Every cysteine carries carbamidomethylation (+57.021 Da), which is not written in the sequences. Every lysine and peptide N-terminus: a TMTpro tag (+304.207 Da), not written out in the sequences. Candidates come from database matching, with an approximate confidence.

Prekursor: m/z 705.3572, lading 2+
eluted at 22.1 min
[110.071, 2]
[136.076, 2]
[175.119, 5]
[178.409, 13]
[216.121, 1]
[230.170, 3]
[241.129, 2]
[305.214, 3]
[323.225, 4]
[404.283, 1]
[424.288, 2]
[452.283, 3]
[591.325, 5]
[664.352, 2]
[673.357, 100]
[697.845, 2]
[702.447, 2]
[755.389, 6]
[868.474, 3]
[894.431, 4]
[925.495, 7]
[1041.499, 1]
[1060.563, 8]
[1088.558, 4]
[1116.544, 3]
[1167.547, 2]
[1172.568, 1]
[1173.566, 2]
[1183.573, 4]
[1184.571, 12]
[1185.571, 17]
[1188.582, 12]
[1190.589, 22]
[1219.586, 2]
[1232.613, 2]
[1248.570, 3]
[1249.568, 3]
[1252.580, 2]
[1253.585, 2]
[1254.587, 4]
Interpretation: FSSELGYM[+15.9949]R (prob. 0.90)
Modified residues: oxidation on M8 | Molecular formula: C56[13C]7H97N13[15N]2O19S | Theoretical neutral mass: 1408.6981 Da | Bond coverage: 6 of 8 | Protein's organism: Homo sapiens | Observed mass: 1408.700 Da
Matched peaks: 175.119 y1; 452.283 b1; 755.389 b4; 868.474 b5; 925.495 b6; 1088.558 b7; 591.325 y5-CH4SO; 894.431 y8-CH4SO; 424.288 a1; 1060.563 a7; 673.357 p-CH4SO++; 136.076 Imm-Y; 305.214 intact tag

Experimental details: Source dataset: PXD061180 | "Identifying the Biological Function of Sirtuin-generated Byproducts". The sample analysed here came from Homo sapiens. HCT116 NP-40 lysates treated 30 min with 1 mM metabolite or water, heated 48-58 °C, soluble fraction pooled, SP3 trypsin/LysC digestion, TMTpro labelling, basic RP fractionation (12 fractions), nanoLC-MS/MS on Orbitrap Fusion Lumos, HCD MS2. The sample: strain: HCT116; material: cell lysate; extract: soluble fraction after 48-58 °C heat gradient; multiplexed treatments: water control, O-acetyl-ADP-ribose, ADP-ribose, nicotinamide, NAD, AMP (1 mM each). The protease used was trypsin. Instrument = Orbitrap Fusion Lumos; fragmentation = HCD.